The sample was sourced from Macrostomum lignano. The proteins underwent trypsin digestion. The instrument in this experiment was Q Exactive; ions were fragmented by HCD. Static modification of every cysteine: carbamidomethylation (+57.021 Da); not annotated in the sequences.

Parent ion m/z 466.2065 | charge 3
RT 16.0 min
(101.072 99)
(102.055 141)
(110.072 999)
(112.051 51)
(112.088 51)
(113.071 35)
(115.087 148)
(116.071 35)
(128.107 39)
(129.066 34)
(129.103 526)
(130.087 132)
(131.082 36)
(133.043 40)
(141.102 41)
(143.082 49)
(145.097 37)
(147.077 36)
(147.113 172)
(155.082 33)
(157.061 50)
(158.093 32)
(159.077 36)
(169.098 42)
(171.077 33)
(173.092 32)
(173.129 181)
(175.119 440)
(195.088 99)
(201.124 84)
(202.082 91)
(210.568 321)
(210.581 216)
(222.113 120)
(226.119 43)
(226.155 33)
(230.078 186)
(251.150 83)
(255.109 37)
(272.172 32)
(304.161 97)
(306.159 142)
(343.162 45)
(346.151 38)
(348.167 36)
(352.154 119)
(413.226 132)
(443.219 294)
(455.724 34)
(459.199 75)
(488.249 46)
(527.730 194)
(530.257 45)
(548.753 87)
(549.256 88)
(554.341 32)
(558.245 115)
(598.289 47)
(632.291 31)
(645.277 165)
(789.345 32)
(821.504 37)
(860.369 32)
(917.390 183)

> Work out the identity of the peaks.
* 175.119 = y1
* 306.159 = y2
* 443.219 = y3
* 222.113 = y3++
* 558.245 = y4
* 645.277 = y5
* 860.369 = y8
* 917.390 = y9
* 459.199 = y9++
* 527.730 = y10++
* 352.154 = y10+++
* 230.078 = b2
* 343.162 = b3
* 158.093 = y1-NH3
* 202.082 = a2
* 131.082 = internal SA-CO
* 159.077 = internal SA
* 195.088 = internal HG
* 251.150 = internal LH
* 110.072 = immonium H
* 112.088 = immonium R-NH3

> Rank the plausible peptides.
NDLHGGSASDHMR
Conf.: very strong, 99%
Also possible: n/a